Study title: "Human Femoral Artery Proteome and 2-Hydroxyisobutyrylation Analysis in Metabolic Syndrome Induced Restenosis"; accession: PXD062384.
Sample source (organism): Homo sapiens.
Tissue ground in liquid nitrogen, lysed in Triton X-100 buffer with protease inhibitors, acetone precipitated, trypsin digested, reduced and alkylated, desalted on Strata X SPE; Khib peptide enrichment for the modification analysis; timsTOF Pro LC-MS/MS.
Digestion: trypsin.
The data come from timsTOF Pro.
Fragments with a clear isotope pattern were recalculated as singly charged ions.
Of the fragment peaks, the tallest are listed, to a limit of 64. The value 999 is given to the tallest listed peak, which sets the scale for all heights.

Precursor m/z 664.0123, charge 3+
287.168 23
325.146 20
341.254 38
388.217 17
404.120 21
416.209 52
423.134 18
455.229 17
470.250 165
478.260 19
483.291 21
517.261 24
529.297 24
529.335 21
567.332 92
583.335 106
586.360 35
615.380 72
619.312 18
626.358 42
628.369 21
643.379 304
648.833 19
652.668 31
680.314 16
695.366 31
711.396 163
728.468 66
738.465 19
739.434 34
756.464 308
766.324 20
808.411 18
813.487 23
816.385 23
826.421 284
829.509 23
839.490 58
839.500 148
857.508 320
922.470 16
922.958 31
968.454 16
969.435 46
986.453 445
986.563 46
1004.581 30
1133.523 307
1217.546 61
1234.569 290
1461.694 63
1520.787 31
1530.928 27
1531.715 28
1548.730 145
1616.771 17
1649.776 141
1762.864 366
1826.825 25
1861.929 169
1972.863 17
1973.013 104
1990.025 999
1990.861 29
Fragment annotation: 470.250 [y3 +WHK], 583.335 [y4 +L], 711.396 [y5 +Q], 826.421 [y6 +D], 986.453 [y7 +C[+57.0215]], 1133.523 [y8 +F], 1234.569 [y9 +T], 1461.694 [y12 +GGI], 1548.730 [y13 +S], 1649.776 [y14 +T], 1762.864 [y15 +I], 1861.929 [y16 +V], 341.254 [b3 +KVI], 529.335 [b5 +TS], 586.360 [b6 +G], 643.379 [b7 +G], 756.464 [b8 +I], 857.508 [b9 +T], 1004.581 [b10 +F], 1520.787 [b14], 922.470 [b16^2+ +WH], 808.411 [y6-H2O], 969.435 [y7-NH3], 1217.546 [y9-NH3], 1531.715 [y13-NH3], 816.385 [y14-H2O^2+], 922.958 [y16-NH3^2+], 626.358 [b7-NH3], 739.434 [b8-NH3], 839.500 [b9-H2O], 986.563 [b10-H2O], 615.380 [a7], 728.468 [a8], 1990.025 [parent], 423.134 [internal-FC[+57.0215]D]
Best hit: KVITSGGITFC[+57.0215]DQLWHK
Conf.: 99%
Modifications: carbamidomethylation on C11; Molecular formula: C90H140N24O25S; Precursor error: +0.4 ppm; Bonds covered: 15 of 16; Source protein: Four and a half LIM domains protein 5 (FHL5, Q5TD97); Position in protein: 168-184; Measured neutral mass: 1989.015 Da; Residues whose order the peaks leave open: W15-H16